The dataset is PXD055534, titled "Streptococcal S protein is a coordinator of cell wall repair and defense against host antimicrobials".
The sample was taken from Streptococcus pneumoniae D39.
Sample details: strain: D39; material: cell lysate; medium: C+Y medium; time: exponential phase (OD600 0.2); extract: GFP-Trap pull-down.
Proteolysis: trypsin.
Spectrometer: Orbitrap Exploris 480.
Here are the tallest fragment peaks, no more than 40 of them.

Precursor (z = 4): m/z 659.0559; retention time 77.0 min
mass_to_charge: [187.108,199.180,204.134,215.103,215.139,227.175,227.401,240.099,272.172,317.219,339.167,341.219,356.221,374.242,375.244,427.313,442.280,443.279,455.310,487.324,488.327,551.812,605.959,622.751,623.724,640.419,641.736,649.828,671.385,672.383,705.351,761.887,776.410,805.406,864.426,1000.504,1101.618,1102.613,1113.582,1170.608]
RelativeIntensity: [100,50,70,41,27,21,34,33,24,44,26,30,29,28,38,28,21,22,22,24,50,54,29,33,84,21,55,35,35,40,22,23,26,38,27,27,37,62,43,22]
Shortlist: {"EQVM(ox)GEGNYSLASHHIFGVDNANK": 0.60, "none of these": 0.40}
Peaks accounted for: 864.426 y8 | 705.351 y13++ | 761.887 y14++ | 805.406 y15++ | 240.099 b2-H2O | 339.167 b3-H2O